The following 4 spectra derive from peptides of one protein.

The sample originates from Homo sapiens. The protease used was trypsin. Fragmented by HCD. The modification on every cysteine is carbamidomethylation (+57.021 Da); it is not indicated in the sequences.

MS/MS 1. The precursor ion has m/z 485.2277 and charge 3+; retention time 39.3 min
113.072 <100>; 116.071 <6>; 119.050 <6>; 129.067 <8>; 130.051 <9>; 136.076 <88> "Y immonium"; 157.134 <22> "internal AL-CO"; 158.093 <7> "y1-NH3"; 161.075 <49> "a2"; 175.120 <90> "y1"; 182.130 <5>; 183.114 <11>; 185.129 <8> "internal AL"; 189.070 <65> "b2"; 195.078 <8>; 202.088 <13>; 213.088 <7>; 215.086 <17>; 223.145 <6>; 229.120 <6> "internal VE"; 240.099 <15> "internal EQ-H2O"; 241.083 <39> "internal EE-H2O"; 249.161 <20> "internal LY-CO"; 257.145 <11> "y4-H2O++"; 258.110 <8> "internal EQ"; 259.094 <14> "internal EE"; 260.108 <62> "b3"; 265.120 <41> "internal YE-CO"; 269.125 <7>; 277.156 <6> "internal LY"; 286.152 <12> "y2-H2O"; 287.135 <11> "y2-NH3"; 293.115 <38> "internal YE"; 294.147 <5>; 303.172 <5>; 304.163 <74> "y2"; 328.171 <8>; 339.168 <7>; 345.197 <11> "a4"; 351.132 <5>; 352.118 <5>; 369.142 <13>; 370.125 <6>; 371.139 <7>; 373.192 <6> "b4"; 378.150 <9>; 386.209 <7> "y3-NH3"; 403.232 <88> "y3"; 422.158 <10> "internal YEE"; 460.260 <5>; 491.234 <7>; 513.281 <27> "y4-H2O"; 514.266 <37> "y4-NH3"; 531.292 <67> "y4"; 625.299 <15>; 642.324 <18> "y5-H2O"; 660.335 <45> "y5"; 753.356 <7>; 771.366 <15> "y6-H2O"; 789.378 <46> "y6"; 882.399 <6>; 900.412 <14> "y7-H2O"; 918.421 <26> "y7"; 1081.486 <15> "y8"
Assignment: GMALYEEEQVER (prob. 0.99)

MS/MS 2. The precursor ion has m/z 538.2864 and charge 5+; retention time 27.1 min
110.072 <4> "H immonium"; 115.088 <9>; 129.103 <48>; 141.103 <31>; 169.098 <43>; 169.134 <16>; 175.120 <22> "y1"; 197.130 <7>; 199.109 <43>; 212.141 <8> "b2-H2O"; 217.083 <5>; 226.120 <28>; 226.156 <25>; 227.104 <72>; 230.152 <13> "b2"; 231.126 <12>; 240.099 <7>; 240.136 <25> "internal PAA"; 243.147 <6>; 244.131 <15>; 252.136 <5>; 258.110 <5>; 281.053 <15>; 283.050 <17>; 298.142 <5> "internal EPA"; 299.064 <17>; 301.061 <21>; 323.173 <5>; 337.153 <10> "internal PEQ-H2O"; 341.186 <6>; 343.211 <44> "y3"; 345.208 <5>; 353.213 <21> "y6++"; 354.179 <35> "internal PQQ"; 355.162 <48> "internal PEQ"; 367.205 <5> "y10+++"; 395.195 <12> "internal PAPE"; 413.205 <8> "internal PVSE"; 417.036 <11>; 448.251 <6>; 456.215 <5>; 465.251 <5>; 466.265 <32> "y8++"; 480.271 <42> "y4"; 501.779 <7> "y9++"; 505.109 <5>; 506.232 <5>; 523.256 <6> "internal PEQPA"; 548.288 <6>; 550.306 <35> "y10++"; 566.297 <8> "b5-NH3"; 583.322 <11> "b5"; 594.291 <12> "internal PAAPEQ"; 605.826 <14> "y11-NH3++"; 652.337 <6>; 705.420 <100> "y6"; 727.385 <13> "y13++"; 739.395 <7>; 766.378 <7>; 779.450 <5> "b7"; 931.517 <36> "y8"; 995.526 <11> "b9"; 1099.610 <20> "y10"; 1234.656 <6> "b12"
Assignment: TKPQQPVSEPAAPEQPAPEPKHPAR (prob. 0.99)

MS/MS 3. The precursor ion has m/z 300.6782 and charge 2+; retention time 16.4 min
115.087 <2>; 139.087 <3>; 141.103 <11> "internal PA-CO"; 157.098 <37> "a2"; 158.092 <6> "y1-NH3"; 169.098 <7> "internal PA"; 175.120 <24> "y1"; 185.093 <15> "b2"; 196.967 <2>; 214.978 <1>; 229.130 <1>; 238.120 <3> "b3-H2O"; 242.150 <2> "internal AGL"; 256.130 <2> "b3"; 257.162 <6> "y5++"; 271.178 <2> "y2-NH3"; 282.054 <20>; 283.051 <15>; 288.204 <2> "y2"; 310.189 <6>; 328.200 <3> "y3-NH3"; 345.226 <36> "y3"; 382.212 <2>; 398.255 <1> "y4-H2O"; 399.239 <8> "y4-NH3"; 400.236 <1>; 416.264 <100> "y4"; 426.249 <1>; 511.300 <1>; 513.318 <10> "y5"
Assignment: SPAGLR (prob. 0.99)

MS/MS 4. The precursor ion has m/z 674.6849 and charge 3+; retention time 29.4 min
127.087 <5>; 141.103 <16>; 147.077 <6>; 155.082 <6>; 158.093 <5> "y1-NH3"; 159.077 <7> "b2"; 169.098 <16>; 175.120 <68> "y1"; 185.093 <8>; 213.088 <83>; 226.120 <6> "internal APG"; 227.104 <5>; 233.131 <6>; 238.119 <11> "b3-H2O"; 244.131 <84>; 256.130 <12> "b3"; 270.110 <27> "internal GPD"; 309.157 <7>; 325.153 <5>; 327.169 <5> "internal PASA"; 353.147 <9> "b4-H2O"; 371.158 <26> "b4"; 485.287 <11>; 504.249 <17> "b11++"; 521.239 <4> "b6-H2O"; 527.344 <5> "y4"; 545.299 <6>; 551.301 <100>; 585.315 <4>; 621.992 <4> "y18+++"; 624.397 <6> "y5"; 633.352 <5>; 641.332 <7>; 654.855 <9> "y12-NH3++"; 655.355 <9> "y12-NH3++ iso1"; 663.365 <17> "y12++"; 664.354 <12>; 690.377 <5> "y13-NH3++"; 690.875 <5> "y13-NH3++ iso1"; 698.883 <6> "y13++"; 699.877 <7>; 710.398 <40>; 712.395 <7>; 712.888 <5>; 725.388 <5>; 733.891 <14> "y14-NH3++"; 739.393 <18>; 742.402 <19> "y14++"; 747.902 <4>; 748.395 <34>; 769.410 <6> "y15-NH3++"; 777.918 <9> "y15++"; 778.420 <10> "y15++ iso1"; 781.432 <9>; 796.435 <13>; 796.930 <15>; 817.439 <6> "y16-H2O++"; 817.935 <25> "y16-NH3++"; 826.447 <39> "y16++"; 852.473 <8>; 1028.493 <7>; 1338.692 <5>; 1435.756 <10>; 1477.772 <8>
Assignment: TGPDPASAPGRGNYGPPVRR (prob. 0.99)
Further peaks fit a co-eluting peptide: SHPSGPYSQASAAAPQPAAAR, 3+, precursor 674.67. Ions: y5 485.287, y7 710.398, y8 781.432, y9 852.473

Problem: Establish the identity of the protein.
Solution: Rabphilin-3A (RPH3A, Q9Y2J0).

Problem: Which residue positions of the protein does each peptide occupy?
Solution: TKPQQPVSEPAAPEQPAPEPKHPAR (175-199), TGPDPASAPGRGNYGPPVRR (216-235), SPAGLR (263-268), GMALYEEEQVER (533-544).

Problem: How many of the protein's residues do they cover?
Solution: Out of 694 residues, 63; that is 9%.